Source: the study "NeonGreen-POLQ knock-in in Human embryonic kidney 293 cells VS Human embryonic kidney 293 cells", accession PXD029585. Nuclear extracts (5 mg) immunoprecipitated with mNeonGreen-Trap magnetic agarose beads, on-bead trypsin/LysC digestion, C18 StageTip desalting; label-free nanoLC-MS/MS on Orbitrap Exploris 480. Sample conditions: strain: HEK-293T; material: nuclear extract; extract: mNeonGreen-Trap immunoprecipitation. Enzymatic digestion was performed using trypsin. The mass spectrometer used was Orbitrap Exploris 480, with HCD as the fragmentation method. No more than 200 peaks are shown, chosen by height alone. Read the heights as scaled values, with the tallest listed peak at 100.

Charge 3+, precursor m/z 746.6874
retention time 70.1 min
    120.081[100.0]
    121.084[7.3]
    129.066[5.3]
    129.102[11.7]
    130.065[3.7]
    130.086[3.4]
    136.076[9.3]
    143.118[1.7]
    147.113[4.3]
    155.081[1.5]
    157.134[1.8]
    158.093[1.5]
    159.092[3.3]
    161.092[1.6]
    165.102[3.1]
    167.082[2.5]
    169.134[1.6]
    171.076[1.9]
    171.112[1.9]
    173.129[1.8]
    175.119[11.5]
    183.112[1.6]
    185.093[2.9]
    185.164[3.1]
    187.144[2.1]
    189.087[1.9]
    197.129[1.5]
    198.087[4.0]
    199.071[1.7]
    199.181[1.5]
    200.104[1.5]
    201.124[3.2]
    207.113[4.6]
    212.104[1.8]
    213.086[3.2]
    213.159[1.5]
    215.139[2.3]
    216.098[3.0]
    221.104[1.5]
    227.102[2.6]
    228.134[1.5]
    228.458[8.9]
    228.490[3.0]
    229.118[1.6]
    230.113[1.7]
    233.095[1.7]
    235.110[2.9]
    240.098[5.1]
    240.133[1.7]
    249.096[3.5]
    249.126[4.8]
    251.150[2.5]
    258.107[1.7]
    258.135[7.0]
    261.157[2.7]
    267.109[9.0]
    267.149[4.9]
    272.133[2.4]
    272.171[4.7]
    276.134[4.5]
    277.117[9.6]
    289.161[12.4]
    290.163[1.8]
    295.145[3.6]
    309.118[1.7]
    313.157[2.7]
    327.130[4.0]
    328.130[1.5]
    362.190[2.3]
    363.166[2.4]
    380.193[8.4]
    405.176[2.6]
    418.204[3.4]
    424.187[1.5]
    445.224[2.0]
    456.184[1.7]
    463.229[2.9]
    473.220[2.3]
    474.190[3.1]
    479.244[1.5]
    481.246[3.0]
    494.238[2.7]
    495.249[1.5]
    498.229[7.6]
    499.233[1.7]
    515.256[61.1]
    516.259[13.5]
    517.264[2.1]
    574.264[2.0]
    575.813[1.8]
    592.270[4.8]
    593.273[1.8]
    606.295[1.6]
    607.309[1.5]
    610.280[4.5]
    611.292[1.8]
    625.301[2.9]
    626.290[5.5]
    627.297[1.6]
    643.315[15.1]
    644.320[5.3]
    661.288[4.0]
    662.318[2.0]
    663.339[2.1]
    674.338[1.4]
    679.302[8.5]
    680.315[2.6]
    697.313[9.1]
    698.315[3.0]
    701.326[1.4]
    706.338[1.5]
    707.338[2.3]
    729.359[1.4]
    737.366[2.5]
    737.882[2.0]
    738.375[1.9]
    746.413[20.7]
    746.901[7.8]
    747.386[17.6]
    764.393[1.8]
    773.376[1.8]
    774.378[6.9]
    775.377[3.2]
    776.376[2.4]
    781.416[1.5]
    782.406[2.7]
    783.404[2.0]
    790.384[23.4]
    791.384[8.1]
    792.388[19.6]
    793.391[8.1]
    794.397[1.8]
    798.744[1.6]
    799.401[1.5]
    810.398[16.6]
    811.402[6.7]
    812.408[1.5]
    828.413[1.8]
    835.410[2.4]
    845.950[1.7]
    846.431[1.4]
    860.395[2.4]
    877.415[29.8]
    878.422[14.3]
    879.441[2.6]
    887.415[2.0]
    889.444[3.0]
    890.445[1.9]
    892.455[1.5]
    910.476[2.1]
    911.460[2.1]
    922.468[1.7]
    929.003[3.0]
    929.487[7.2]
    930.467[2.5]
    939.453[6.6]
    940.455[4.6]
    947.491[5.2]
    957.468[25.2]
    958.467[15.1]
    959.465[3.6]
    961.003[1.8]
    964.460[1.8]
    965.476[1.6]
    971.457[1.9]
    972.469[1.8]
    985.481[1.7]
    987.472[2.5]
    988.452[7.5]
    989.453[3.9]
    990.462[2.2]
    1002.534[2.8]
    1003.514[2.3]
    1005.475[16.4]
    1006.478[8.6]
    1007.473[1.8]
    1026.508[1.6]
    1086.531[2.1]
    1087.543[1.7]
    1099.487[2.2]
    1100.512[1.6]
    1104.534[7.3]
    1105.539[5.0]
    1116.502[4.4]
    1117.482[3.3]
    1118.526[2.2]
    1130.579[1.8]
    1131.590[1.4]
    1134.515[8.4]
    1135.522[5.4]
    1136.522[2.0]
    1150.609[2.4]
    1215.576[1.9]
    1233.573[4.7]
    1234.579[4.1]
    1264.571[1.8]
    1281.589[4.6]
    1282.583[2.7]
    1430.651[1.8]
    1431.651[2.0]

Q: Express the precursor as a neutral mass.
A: 2237.040 Da, found by subtracting 1.00728 from the m/z and multiplying the difference by 3.

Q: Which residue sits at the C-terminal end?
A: Arginine, R.

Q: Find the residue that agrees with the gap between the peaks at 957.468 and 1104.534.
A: With a residue mass of 147.068, phenylalanine (F) matches the gap of 147.066.

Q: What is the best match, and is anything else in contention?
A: EHLTESLFFEQSFQPENR (confident, 99%)

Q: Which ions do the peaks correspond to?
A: 120.081 immonium F; 121.084 immonium F isotope; 158.093 y1-NH3; 173.129 SL-CO internal; 175.119 y1; 183.112 SL-H2O internal; 187.144 LT-CO internal; 197.129 LT-H2O internal; 198.087 QS-H2O internal; 201.124 SL internal; 207.113 SF-CO internal; 215.139 LT internal; 216.098 QS internal; 227.102 PE internal; 230.113 EQ-CO internal; 235.110 SF internal; 240.098 EQ-H2O internal; 249.096 b2-H2O; 249.126 y4-H2O^2; 251.150 HL internal; 258.107 EQ internal; 258.135 y4^2; 267.109 b2; 267.149 FF-CO internal; 272.133 y2-NH3; 276.134 FQ internal; 277.117 FE internal; 289.161 y2; 290.163 y2 isotope; 295.145 FF internal; 313.157 y5-H2O^2; 363.166 QSF internal; 380.193 b3; 405.176 FEQ internal; 418.204 y3; 424.187 FFE internal; 463.229 b4-H2O; 481.246 b4; 494.238 y8-H2O^2; 498.229 y4-NH3; 499.233 y4-NH3 isotope; 515.256 y4; 516.259 y4 isotope; 517.264 y4 2nd isotope; 592.270 b5-H2O; 593.273 b5-H2O isotope; 610.280 b5; 625.301 y5-H2O; 626.290 y5-NH3; 627.297 y5-NH3 isotope; 643.315 y5; 644.320 y5 isotope; 679.302 b6-H2O; 697.313 b6; 698.315 b6 isotope; 782.406 a7; 783.404 a7 isotope; 790.384 y6; 791.384 y6 isotope; 792.388 b7-H2O; 793.391 b7-H2O isotope; 794.397 b7-H2O 2nd isotope; 810.398 b7; 811.402 b7 isotope; 812.408 b7 2nd isotope; 860.395 y7-NH3; 877.415 y7; 878.422 y7 isotope; 939.453 b8-H2O; 940.455 b8-H2O isotope; 957.468 b8; 958.467 b8 isotope; 959.465 b8 2nd isotope; 987.472 y8-H2O; 988.452 y8-NH3; 989.453 y8-NH3 isotope; 990.462 y8-NH3 2nd isotope; 1005.475 y8; 1006.478 y8 isotope; 1007.473 y8 2nd isotope; 1086.531 b9-H2O; 1087.543 b9-H2O isotope; 1104.534 b9; 1105.539 b9 isotope; 1116.502 y9-H2O; 1117.482 y9-NH3; 1134.515 y9; 1135.522 y9 isotope; 1136.522 y9 2nd isotope; 1215.576 b10-H2O; 1233.573 b10; 1234.579 b10 isotope; 1264.571 y10-NH3; 1281.589 y10; 1282.583 y10 isotope; 1430.651 b12-H2O; 1431.651 b12-NH3

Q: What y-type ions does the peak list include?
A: y1, y2, y3, y4, y5, y6, y7, y8, y9 and y10.

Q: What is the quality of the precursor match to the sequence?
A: The calculated m/z equals 746.6869; accordingly, the error equals +0.7 ppm.

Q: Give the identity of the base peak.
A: m/z 120.081 is due to immonium F, that is, the immonium ion of phenylalanine.